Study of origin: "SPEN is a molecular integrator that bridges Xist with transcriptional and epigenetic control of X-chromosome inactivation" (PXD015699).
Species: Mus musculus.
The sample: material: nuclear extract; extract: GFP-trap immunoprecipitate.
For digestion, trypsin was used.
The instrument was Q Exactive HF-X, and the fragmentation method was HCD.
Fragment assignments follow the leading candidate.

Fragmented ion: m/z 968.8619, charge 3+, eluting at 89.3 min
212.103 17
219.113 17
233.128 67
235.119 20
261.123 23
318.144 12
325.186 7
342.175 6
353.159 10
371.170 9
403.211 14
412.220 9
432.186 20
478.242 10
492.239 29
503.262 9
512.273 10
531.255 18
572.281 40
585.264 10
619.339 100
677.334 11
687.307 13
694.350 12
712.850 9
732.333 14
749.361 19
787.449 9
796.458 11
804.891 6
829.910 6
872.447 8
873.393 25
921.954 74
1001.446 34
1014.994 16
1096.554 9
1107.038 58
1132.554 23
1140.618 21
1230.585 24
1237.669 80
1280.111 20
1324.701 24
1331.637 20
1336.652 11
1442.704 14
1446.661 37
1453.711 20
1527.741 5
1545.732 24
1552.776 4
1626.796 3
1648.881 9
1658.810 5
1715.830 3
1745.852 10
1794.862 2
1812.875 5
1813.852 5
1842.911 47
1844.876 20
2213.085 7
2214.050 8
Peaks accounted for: 403.211 (y3 +PMR) | 787.449 (y7) | 1140.618 (y11) | 1237.669 (y12 +P) | 619.339 (y12^2) | 1324.701 (y13 +S) | 1648.881 (y16 +PNL) | 796.458 (b8) | 325.186 (internal-PNL) | 412.220 (internal-PNLS)
First choice: VLSSVNPVPVYTPNLSPPANAGITLPMR (prob. 90%)
Mods: none
Elemental formula: C131H214N34O38S
Precursor mass error: +2.1 ppm
Matched intensity: 23%
Cleavages seen: 7 of 27
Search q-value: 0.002
Order taken from the database: V1-V8, P9-T12, P13-L15, P18-A21, G22-L25, P26-R28
Another precursor seems to contribute: AFPYGNVAFPHLTSSAPSWPSLVDTTKQWDYYAR, charge 4, m/z 968.97; its peaks: 219.113 (b2) | 572.281 (y4) | 687.307 (y5) | 749.361 (b7) | 873.393 (y6) | 1001.446 (y7) | 1230.585 (y9) | 1331.637 (y10) | 1446.661 (y11) | 1545.732 (y12) | 1658.810 (y13) | 1745.852 (y14)